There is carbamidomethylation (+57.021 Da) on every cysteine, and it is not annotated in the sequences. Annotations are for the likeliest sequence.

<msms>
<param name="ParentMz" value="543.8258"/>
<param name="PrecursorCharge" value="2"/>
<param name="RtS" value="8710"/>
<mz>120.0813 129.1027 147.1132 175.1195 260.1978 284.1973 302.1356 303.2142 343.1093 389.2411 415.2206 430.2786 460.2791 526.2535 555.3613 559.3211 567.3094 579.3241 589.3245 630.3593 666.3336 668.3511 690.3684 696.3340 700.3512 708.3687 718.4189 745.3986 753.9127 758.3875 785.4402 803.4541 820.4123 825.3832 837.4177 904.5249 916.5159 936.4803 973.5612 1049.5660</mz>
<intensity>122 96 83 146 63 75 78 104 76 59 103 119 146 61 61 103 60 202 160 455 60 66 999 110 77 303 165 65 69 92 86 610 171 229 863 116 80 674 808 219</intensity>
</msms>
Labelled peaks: y6 (690.3684), y9 (973.5612), y7 (803.4541), y5 (589.3245), y4 (460.2791), internal LTEA (415.2206), y1-H2O (129.1027), y7-H2O (785.4402), y1 (147.1132), internal TEA (302.1356), b3 (284.1973), y3 (389.2411)
Proposed peptide: LGLLTEALEK
Confidence: secure, 99%
Elemental formula: C49H87N11O16
Share of listed intensity explained: 40%
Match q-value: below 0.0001
Observed mass: 1085.637 Da
Residues the ladder does not order: G2-L3, L8-E9

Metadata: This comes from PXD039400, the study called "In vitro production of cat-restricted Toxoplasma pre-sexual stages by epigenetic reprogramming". Species in the dataset: Homo sapiens and Toxoplasma gondii RH. Sample details: strain: RH AP2XII-1 mAID / AP2XI-2 mAID; material: infected human foreskin fibroblast cells; genotype: AP2XII-1 and AP2XI-2 conditional double knockdown (auxin-inducible degron); treatment: indole-3-acetic acid (AP2 depletion); time: 48 h; medium: DMEM with 10% fetal bovine serum. The protease used was trypsin. Acquisition instrument: Q Exactive HF.